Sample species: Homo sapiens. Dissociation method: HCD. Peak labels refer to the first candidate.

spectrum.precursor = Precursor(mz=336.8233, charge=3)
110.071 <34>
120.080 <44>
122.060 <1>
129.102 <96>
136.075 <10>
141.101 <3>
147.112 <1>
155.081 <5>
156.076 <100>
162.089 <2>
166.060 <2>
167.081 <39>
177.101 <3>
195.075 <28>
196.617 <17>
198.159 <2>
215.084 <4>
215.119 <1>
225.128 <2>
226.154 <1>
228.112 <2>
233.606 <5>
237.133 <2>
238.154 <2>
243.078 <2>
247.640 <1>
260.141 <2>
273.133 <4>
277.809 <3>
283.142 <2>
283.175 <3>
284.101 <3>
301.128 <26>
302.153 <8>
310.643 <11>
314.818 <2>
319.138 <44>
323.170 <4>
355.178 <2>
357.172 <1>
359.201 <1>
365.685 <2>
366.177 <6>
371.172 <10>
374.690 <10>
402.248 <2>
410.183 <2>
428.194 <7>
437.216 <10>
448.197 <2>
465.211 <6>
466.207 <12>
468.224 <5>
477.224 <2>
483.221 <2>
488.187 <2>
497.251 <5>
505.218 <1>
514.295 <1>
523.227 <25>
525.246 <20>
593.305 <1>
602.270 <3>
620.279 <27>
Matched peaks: 110.07 imm(H), 120.08 imm(F), 136.08 imm(Y), 155.08 PG internal, 156.08 y1, 198.16 KP-28 internal, 226.15 KP internal, 233.61 y3^2, 243.08 b2-18, 260.14 MK internal, 283.18 KPG internal, 301.13 y2-18, 310.64 y5^2, 319.14 y2, 366.18 y6-17^2, 371.17 b3-18, 374.69 y6^2, 448.20 y3-18, 465.21 PGFY internal, 466.21 y3, 468.22 b4-18, 505.22 y4-18, 523.23 y4, 525.25 b5-18, 620.28 y5
Peptide: EMKPGFYH, 99%
Calculated mass: 1007.4535 Da; Error: -5.4 ppm; Explained intensity: 60%; Bonds covered: 6 of 7; From protein: Heparan sulfate 2-O-sulfotransferase 1 (HS2ST1, Q7LGA3); Location: 133-140; Taxon: Homo sapiens